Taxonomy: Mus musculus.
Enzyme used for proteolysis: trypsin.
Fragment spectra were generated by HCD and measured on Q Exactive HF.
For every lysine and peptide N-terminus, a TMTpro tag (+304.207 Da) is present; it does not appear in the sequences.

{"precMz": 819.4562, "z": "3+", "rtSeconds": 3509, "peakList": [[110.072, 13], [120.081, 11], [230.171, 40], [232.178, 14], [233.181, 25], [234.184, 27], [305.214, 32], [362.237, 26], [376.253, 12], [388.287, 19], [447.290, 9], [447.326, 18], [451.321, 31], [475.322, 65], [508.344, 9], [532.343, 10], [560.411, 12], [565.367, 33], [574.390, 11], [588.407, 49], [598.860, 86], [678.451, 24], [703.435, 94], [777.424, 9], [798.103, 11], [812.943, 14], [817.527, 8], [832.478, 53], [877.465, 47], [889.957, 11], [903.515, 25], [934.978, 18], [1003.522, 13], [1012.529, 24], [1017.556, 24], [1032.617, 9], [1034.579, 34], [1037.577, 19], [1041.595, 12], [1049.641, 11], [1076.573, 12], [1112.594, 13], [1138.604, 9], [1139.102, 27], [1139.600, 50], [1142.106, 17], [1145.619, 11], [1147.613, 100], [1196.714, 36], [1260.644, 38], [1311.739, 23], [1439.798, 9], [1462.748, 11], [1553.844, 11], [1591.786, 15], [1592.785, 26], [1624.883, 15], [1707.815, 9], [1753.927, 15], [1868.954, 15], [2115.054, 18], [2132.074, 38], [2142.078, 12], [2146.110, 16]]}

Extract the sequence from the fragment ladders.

The precursor is at m/z 819.4562, its charge is 3+, and its neutral mass is 2455.347 Da.

The y ladder begins at 19.018 (water plus a proton) and is read from the C-terminus:
y1 451.321: +432.303 = K(+304.21)
y2 565.367: +114.046 = N
y3 678.451: +113.084 = L/I
y? 1049.641: +371.190 = a stretch that the mass alone does not identify
y? 1196.714: +147.073 = F
y? 1311.739: +115.025 = D
y? 1439.798: +128.059 = Q
y? 1553.844: +114.046 = N
y? 1624.883: +71.039 = A
y? 1753.927: +129.044 = E
y? 1868.954: +115.027 = D
Intact peptide (MH+) less the final y ion: 587.40 = a stretch that the mass alone does not identify

With a proton (1.007) as the starting point, the b ladder from the N-terminus reads:
b1 362.237: +361.230 = G with the terminal +304.21
b2 475.322: +113.085 = L/I
b3 588.407: +113.085 = L/I
b4 703.435: +115.028 = D
b5 832.478: +129.043 = E
b6 903.515: +71.037 = A
b7 1017.556: +114.041 = N
b8 1145.619: +128.063 = Q
b9 1260.644: +115.025 = D

Sequence with mass gaps: GLLDEANQDF<371.190>LNK. Mass does not tell L from I, so L stands for either.

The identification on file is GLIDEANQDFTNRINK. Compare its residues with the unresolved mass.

- TNR: calculated 371.192, observed 371.190
Whole peptide: calculated 2455.332 Da, measured 2455.347.

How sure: 0.99
Ions assigned: immonium F at 120.08, tag ion at 305.21, b1 at 362.24, a2 at 447.33, y1 at 451.32, b2 at 475.32, a3 at 560.41, y2 at 565.37, b3 at 588.41, y7++ at 598.86, y3 at 678.45, b4 at 703.44, y10++ at 777.42, y11++ at 812.94, y4-NH3 at 817.53, b5 at 832.48, y12++ at 877.47, b13++ at 889.96, b6 at 903.52, y13++ at 934.98, b15++ at 1003.52, b7 at 1017.56, y6-NH3 at 1032.62, y6 at 1049.64, b8 at 1145.62, y7 at 1196.71, b9 at 1260.64, y8 at 1311.74, y9 at 1439.80, y10 at 1553.84, y11 at 1624.88, y12 at 1753.93, y13 at 1868.95